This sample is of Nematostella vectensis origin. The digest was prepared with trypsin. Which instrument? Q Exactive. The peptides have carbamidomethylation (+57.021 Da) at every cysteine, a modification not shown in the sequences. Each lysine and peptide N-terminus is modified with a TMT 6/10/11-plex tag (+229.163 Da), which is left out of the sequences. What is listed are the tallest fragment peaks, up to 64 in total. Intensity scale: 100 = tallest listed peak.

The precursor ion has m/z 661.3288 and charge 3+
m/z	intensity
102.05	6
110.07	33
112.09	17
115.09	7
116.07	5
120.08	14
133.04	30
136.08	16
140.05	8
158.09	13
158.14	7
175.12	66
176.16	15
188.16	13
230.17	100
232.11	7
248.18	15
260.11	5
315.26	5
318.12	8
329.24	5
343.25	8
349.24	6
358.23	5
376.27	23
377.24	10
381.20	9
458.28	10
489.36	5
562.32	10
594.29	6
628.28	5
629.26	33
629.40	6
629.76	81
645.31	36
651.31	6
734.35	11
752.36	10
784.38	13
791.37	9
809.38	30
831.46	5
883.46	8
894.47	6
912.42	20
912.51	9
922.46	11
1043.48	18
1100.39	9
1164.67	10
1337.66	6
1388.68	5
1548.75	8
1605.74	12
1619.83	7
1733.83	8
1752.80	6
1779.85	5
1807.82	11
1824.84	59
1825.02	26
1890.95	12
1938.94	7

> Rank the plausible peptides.
FGCGTGICVRPNVCR (0.99)

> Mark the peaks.
y1 at 175.12 | y5 at 645.31 | y12 at 1388.68 | y14 at 1605.74 | b1 at 377.24 | b3 at 594.29 | b4 at 651.31 | b5 at 752.36 | b6 at 809.38 | b7 at 922.46 | b10 at 1337.66 | b12 at 1548.75 | y1-NH3 at 158.09 | y2-NH3 at 318.12 | y5-NH3 at 628.28 | y6-NH3 at 784.38 | y7-NH3 at 883.46 | y8-NH3 at 1043.48 | b5-H2O at 734.35 | b6-H2O at 791.37 | a1 at 349.24 | a7 at 894.47 | immonium R-NH3 at 112.09 | immonium F at 120.08 | immonium C(cam) at 133.04 | tag ion at 230.17

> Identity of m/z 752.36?
The ion at m/z 752.36 is b5, corresponding to the first 5 residues (FGCGT), charge 1+.

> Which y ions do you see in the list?
y1, y5, y12 and y14.

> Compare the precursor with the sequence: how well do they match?
Calculated m/z: 661.3289; error: -0.1 ppm.

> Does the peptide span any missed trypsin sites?
There are none.